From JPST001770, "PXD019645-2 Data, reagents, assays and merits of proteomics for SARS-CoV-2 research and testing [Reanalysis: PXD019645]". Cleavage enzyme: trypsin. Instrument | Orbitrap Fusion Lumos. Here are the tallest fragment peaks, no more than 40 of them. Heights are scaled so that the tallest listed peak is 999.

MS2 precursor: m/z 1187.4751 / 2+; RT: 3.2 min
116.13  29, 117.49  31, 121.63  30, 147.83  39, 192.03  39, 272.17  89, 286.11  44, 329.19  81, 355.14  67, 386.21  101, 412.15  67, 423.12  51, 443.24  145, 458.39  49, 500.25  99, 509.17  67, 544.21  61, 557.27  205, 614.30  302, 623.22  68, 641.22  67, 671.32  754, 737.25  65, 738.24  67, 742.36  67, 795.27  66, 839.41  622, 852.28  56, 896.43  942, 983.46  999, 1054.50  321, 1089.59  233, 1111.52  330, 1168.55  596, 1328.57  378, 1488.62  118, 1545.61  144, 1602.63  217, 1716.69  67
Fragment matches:
272.17,y2 +PR
329.19,y3 +G
386.21,y4 +G
443.24,y5 +G
500.25,y6 +G
557.27,y7 +G
614.30,y8 +G
671.32,y9 +G
742.36,y10 +A
839.41,y11 +P
896.43,y12 +G
983.46,y13 +S
1054.50,y14 +A
1111.52,y15 +G
1168.55,y16 +G
1328.57,y17 +C[Carbamidomethyl]
1488.62,y18 +C[Carbamidomethyl]
1545.61,y19 +G
1602.63,y20 +G
1716.69,y21 +N
544.21,b8
355.14,b6-H2O
412.15,b7-H2O
641.22,b9-NH3
286.11,internal-GNN
Call: SGGGGGGNNNGGC[Carbamidomethyl]C[Carbamidomethyl]GGASGPAGGGGGGGPR
Conf.: very high, 99%
Other candidates: n/a
Modifications: carbamidomethylation on C13 and carbamidomethylation on C14 | Formula: C86H136N38O38S2 | Matched intensity: 89% | Backbone bonds with an ion: 21 of 29 | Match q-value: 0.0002 | Order not shown by the fragments: S1-N8, P29-R30